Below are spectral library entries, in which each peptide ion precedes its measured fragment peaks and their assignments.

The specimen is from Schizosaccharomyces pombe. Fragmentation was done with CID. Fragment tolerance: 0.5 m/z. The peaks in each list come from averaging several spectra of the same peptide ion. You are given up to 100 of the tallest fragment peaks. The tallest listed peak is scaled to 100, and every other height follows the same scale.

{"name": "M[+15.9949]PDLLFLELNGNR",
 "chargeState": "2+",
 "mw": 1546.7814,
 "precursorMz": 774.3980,
 "peak_mz": [278.20, 342.20, 346.30, 409.20, 443.20, 455.20, 460.30, 473.20, 522.30, 555.10, 556.50, 558.40, 568.30, 573.40, 574.40, 586.30, 624.40, 654.30, 655.40, 664.30, 665.50, 669.30, 671.90, 673.90, 684.20, 685.40, 699.40, 700.40, 702.30, 703.50, 709.20, 711.30, 712.60, 715.20, 720.80, 724.60, 725.00, 727.30, 729.50, 730.60, 732.30, 733.70, 734.20, 735.00, 737.20, 738.50, 739.00, 740.20, 742.50, 743.20, 743.90, 745.60, 748.10, 748.90, 752.50, 753.60, 755.50, 757.30, 758.50, 762.00, 763.60, 765.20, 766.20, 782.40, 798.40, 810.00, 815.40, 816.40, 828.70, 846.40, 847.50, 895.20, 911.60, 912.80, 932.60, 944.40, 945.50, 947.40, 953.50, 957.40, 962.50, 963.50, 975.40, 976.30, 1009.80, 1038.60, 1045.10, 1058.50, 1075.50, 1076.60, 1080.20, 1088.50, 1089.50, 1171.50, 1185.60, 1188.60, 1189.60, 1202.30, 1303.60, 1304.80],
 "I": [9, 12, 11, 5, 6, 5, 25, 18, 13, 6, 9, 5, 9, 35, 6, 22, 6, 8, 5, 9, 7, 14, 5, 5, 7, 8, 7, 5, 52, 11, 7, 4, 14, 6, 8, 5, 9, 6, 5, 5, 9, 35, 18, 6, 6, 5, 11, 5, 46, 12, 9, 6, 10, 5, 12, 8, 21, 44, 17, 17, 5, 100, 23, 7, 6, 5, 52, 11, 6, 23, 6, 5, 6, 5, 9, 4, 12, 4, 5, 6, 78, 21, 17, 7, 5, 4, 5, 8, 36, 12, 4, 19, 7, 5, 5, 26, 12, 9, 9, 5],
 "label": ["", "", "", "", "y4-NH3", "b4-H2O", "y4", "b4", "", "", "", "", "b5-H2O", "y5", "y5+i", "b5", "", "", "", "", "", "", "", "", "", "", "", "", "y6", "", "", "", "", "", "", "", "", "", "", "", "", "", "", "", "", "", "", "", "", "", "", "", "", "", "", "", "", "", "", "", "", "prec-H2O²⁺", "", "", "y7-NH3", "", "y7", "y7+i", "", "b7", "b7+i", "", "", "", "", "y8-H2O", "", "", "", "b8-H2O", "y8", "y8+i", "b8", "b8+i", "", "", "", "y9-NH3", "y9", "y9+i", "", "b9", "b9+i", "", "b10-NH3", "y10", "y10+i", "", "y11", ""]}
Confidence: confident

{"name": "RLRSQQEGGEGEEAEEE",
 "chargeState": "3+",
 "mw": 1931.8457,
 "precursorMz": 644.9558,
 "peak_mz": [241.10, 259.20, 277.10, 321.00, 330.10, 370.00, 385.40, 388.20, 406.20, 441.10, 443.30, 449.90, 455.60, 459.10, 471.20, 477.10, 478.30, 480.40, 482.50, 486.50, 495.70, 498.50, 499.10, 504.30, 506.80, 510.10, 511.70, 513.60, 516.20, 521.20, 551.40, 552.90, 553.50, 556.30, 557.70, 558.50, 562.40, 563.10, 564.20, 566.50, 568.30, 570.30, 571.40, 572.40, 617.70, 664.60, 665.40, 720.00, 721.00, 729.00, 730.00, 750.50, 755.60, 763.10, 764.60, 765.50, 792.30, 811.90, 820.00, 820.80, 829.10, 830.10, 884.80, 893.70, 894.10, 894.70],
 "I": [4, 7, 3, 1, 1, 1, 1, 2, 1, 1, 1, 3, 1, 1, 1, 1, 2, 1, 1, 1, 1, 1, 1, 2, 2, 4, 1, 1, 1, 1, 2, 6, 2, 2, 1, 1, 1, 1, 1, 1, 2, 1, 8, 2, 2, 18, 2, 2, 1, 34, 5, 1, 4, 3, 47, 5, 2, 2, 4, 1, 100, 26, 3, 81, 35, 8],
 "label": ["", "y2-H2O", "y2", "", "", "", "", "", "", "", "", "b7²⁺", "", "", "", "", "", "", "", "", "", "", "", "", "b9²⁺", "", "", "", "", "", "", "", "", "", "", "", "", "", "", "", "", "", "b10²⁺", "", "", "b12²⁺", "", "b13-H2O²⁺", "", "b13²⁺", "", "", "", "", "b14²⁺", "", "", "", "b15-H2O²⁺", "", "b15²⁺", "", "", "b16²⁺", "", ""]}
Confidence: confident

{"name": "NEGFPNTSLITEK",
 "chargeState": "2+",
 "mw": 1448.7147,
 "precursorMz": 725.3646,
 "peak_mz": [209.10, 226.10, 227.10, 244.10, 266.10, 284.20, 301.10, 302.30, 377.30, 402.20, 403.10, 420.20, 421.20, 430.20, 431.10, 448.10, 449.20, 490.30, 501.90, 575.60, 593.60, 600.70, 603.70, 643.60, 651.20, 652.40, 659.10, 660.90, 661.90, 663.10, 668.40, 671.90, 672.60, 677.10, 678.80, 680.70, 684.00, 686.50, 687.70, 689.60, 690.50, 691.40, 692.10, 693.60, 695.80, 697.80, 699.10, 704.30, 706.60, 707.50, 708.40, 710.50, 712.20, 713.90, 715.80, 716.50, 717.10, 791.50, 822.50, 830.30, 847.50, 858.00, 905.60, 965.80, 984.50, 985.50, 1002.50, 1003.60, 1055.60, 1056.50, 1073.50, 1149.60, 1150.80, 1206.50, 1207.70],
 "I": [1, 3, 2, 6, 1, 2, 15, 1, 4, 1, 2, 10, 1, 1, 2, 12, 1, 2, 4, 2, 1, 1, 1, 2, 1, 1, 1, 1, 2, 1, 2, 2, 2, 2, 1, 1, 1, 1, 1, 3, 4, 1, 10, 2, 1, 3, 3, 2, 3, 10, 4, 3, 4, 2, 9, 6, 1, 2, 2, 1, 2, 1, 2, 1, 3, 2, 100, 22, 1, 2, 2, 4, 1, 14, 4],
 "label": ["", "b2-H2O", "", "b2", "", "", "b3", "", "y3", "", "", "a4", "", "", "", "b4", "b4+i", "y4", "y9²⁺", "", "", "", "", "", "", "", "", "", "", "", "y12²⁺", "", "", "", "", "", "", "", "", "", "y6", "y6+i", "", "", "", "", "", "", "", "", "", "", "", "", "", "prec-H2O²⁺", "", "", "", "", "", "", "", "", "y9-H2O", "", "y9", "y9+i", "", "", "", "y10", "", "y11", "y11+i"]}
Confidence: confident

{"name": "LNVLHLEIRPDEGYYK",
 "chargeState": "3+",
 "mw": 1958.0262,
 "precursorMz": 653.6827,
 "peak_mz": [228.20, 251.10, 310.30, 327.30, 328.30, 395.40, 475.10, 482.40, 485.70, 487.20, 507.40, 525.80, 529.90, 530.50, 536.80, 545.20, 549.20, 555.00, 561.30, 571.00, 571.60, 577.40, 578.40, 579.00, 587.30, 588.70, 591.10, 592.40, 600.80, 604.60, 607.00, 608.30, 609.00, 610.50, 616.10, 617.20, 618.80, 619.50, 620.30, 621.90, 626.50, 627.30, 631.40, 632.60, 635.40, 636.30, 637.30, 641.00, 642.50, 643.10, 644.10, 645.40, 659.20, 660.50, 687.70, 688.20, 690.40, 692.00, 693.10, 696.50, 724.20, 751.30, 760.60, 761.60, 764.10, 779.10, 787.30, 790.30, 791.40, 793.30, 795.60, 798.70, 799.70, 802.40, 808.20, 808.60, 817.10, 818.10, 819.50, 820.50, 825.70, 842.20, 843.00, 861.50, 866.30, 867.10, 868.20, 871.40, 872.30, 875.10, 880.20, 893.30, 907.50, 915.70, 916.50, 923.80, 924.50, 929.20, 933.60, 1073.70],
 "I": [11, 3, 5, 8, 3, 5, 3, 6, 4, 11, 12, 4, 3, 6, 4, 9, 5, 7, 6, 74, 22, 13, 21, 4, 4, 4, 4, 5, 9, 5, 4, 4, 3, 7, 20, 3, 12, 12, 3, 3, 6, 7, 5, 9, 31, 12, 6, 12, 17, 3, 19, 7, 7, 5, 3, 7, 4, 33, 5, 4, 3, 4, 100, 17, 3, 4, 4, 4, 5, 4, 3, 4, 3, 5, 4, 3, 89, 15, 24, 10, 11, 3, 3, 5, 50, 21, 3, 7, 4, 13, 5, 5, 14, 5, 5, 14, 6, 19, 3, 3],
 "label": ["b2", "", "", "b3", "", "", "", "", "", "", "y12³⁺", "", "", "", "", "b9²⁺ or y13³⁺", "", "", "", "y9²⁺", "", "b5", "", "", "", "", "", "", "", "", "", "", "", "", "y15³⁺", "", "", "", "", "", "", "", "", "", "y10²⁺", "", "", "", "", "", "", "", "", "", "", "", "b6", "y11²⁺", "", "", "", "", "y12²⁺", "", "", "", "", "", "", "", "", "", "", "", "", "", "y13²⁺", "", "b7", "b7+i", "b14²⁺", "", "", "", "y14²⁺", "", "", "y7", "y7+i", "", "", "", "", "", "", "y15²⁺", "", "", "", ""]}
Confidence: confident

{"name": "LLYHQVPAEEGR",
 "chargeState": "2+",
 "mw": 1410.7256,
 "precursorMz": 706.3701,
 "peak_mz": [228.10, 232.20, 284.30, 301.20, 330.20, 346.40, 361.10, 365.20, 410.90, 429.10, 431.30, 455.20, 490.30, 494.50, 499.40, 504.20, 511.90, 526.90, 528.50, 558.60, 570.80, 576.10, 584.80, 593.60, 598.40, 624.50, 627.40, 641.40, 642.50, 647.20, 650.50, 653.20, 655.40, 656.50, 658.40, 659.30, 662.20, 665.30, 670.00, 671.10, 679.50, 683.80, 688.20, 689.20, 697.60, 698.20, 736.60, 737.40, 739.40, 754.40, 755.60, 757.50, 758.50, 867.40, 868.40, 869.40, 885.50, 886.50, 1022.40, 1023.70, 1051.60, 1053.40, 1180.80],
 "I": [3, 5, 4, 8, 4, 2, 6, 4, 2, 10, 2, 3, 4, 11, 6, 3, 26, 5, 5, 2, 6, 11, 11, 20, 4, 1, 4, 8, 6, 5, 3, 12, 27, 8, 100, 17, 4, 1, 5, 10, 11, 8, 18, 23, 39, 22, 6, 8, 4, 42, 9, 51, 13, 11, 17, 6, 30, 8, 12, 5, 5, 4, 10],
 "label": ["", "y2", "", "", "", "", "y3", "", "", "", "", "", "y4", "", "a4", "", "y9²⁺", "", "", "", "", "", "", "y10²⁺", "", "", "a5", "", "", "", "", "", "b5", "b5+i", "y6", "y6+i", "", "", "", "", "", "", "", "", "prec-H2O²⁺", "", "b6-H2O", "b6-NH3", "y7-H2O", "b6", "b6+i", "y7", "y7+i", "y8-H2O", "y8-NH3", "y8-NH3+i", "y8", "y8+i", "y9", "a9", "b9", "", "b10"]}
Confidence: confident

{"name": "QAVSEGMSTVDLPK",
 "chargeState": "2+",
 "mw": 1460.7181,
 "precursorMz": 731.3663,
 "peak_mz": [226.20, 244.10, 274.10, 281.40, 282.20, 299.30, 339.20, 351.30, 357.20, 373.20, 470.30, 472.30, 473.40, 480.20, 497.30, 498.30, 515.30, 517.80, 526.60, 537.20, 545.30, 546.40, 554.30, 555.20, 556.50, 571.40, 572.30, 573.30, 582.50, 586.30, 587.90, 591.20, 631.90, 658.30, 660.50, 672.50, 673.40, 685.40, 686.40, 688.30, 690.50, 692.50, 696.50, 698.90, 700.30, 701.60, 702.60, 703.60, 704.50, 705.50, 757.40, 759.50, 760.60, 772.50, 784.20, 790.50, 838.40, 855.60, 856.60, 857.60, 873.30, 874.40, 890.50, 891.40, 897.70, 903.40, 920.60, 927.50, 929.60, 947.40, 948.50, 954.60, 955.50, 956.50, 972.30, 973.50, 974.80, 990.30, 1029.40, 1030.60, 1070.50, 1076.60, 1077.60, 1087.40, 1088.50, 1089.20, 1105.40, 1106.50, 1145.60, 1163.50, 1164.50, 1182.50, 1183.50, 1200.50, 1201.50, 1202.50, 1218.50, 1219.60, 1262.60, 1263.60],
 "I": [5, 20, 6, 5, 5, 11, 3, 3, 21, 4, 4, 18, 4, 7, 12, 7, 4, 4, 3, 4, 12, 3, 6, 15, 4, 13, 4, 5, 7, 3, 6, 3, 4, 9, 3, 17, 6, 10, 13, 4, 5, 8, 4, 5, 5, 4, 3, 7, 15, 5, 14, 60, 12, 4, 5, 3, 4, 4, 8, 5, 4, 4, 21, 7, 6, 4, 3, 9, 6, 100, 29, 4, 12, 4, 6, 6, 10, 6, 12, 5, 5, 19, 8, 34, 14, 4, 10, 6, 5, 49, 22, 3, 4, 28, 20, 4, 13, 9, 21, 11],
 "label": ["y2-H2O", "y2", "", "", "b3-NH3", "b3", "y3-H2O", "", "y3", "", "", "y4", "y4+i", "", "b5-H2O", "", "b5", "", "", "", "", "", "", "b6-NH3", "", "y5", "", "", "", "", "", "", "", "", "", "y6", "y6+i", "b7-H2O", "b7-NH3", "", "", "", "", "", "", "", "", "", "", "", "", "y7", "y7+i", "", "", "b8", "", "", "", "", "", "", "y8", "", "", "", "", "", "", "y9", "y9+i", "", "", "", "", "", "", "", "", "", "", "y10", "y10+i", "b11-H2O", "", "", "b11", "b11+i", "y11-H2O", "y11", "y11+i", "", "", "b12-H2O", "", "", "b12", "b12+i", "y12", "y12+i"]}
Confidence: confident